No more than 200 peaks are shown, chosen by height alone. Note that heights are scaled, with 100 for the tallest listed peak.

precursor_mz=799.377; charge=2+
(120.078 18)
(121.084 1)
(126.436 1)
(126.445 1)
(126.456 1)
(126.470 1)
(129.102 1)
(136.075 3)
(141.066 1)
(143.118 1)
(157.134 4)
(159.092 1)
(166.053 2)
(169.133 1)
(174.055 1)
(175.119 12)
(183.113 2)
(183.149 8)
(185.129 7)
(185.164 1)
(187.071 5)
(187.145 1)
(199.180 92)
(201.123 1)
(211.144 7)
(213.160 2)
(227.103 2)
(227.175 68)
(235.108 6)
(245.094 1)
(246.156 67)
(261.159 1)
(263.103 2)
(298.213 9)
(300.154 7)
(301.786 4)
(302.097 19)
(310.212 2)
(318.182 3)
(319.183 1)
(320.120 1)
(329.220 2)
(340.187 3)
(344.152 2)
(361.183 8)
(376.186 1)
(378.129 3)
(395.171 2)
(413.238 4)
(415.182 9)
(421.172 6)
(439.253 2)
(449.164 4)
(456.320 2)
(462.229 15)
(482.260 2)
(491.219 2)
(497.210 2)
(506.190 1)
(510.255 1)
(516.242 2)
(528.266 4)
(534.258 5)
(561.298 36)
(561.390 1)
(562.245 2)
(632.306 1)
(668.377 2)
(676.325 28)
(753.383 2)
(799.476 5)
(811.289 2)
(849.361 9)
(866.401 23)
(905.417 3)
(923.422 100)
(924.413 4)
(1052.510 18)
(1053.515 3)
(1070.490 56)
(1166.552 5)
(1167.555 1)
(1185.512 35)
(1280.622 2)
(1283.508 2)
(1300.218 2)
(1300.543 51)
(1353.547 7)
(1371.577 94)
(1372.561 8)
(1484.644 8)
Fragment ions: 175.119 = y1 +R | 246.156 = y2 +A | 361.183 = y3 +D | 462.229 = y4 +T | 561.298 = y5 +V | 676.325 = y6 +D | 866.401 = y7 +W[+3.9949] | 923.422 = y8 +G | 1070.490 = y9 +F | 1185.512 = y10 +D | 1300.543 = y11 +D | 1371.577 = y12 +A | 227.175 = b2 +IL | 298.213 = b3 +A | 413.238 = b4 +D | 528.266 = b5 +D | 344.152 = y3-17 | 905.417 = y8-18 | 1283.508 = y11-17 | 510.255 = b5-18 | 199.180 = a2 | 157.134 = int. LA-28 | 183.113 = int. VT-18 | 185.129 = int. LA | 187.071 = int. AD | 201.123 = int. VT | 235.108 = int. DF-28 | 263.103 = int. DF | 300.154 = int. LAD | 302.097 = int. ADD | 378.129 = int. DDF | 395.171 = int. FGW[+3.9949] | 415.182 = int. LADD | 449.164 = int. ADDF | 120.078 = imm F | 159.092 = imm W
Candidates:
- ILADDFGW[+3.9949]DVTDAR	probable
Chemical formula: C70H104N18O25; Cleavages seen: 12 of 13; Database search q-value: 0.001; Protein match: Elongation factor 2 (SMACR_00852, A0A8S9A7J5); Organism: Sordaria macrospora; Observed mass: 1596.739 Da; Stretches of unproven order: none

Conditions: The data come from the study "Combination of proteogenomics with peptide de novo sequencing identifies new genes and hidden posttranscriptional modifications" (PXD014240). The sample material stems from Sordaria macrospora. Experimental condition: strain: R19027 (wild type); genotype: wild type; genome: PRJNA391581; material: mycelium; time: 7 days; medium: BMM liquid medium; method: trypsin digestion, pH 8. Digestion protease: trypsin.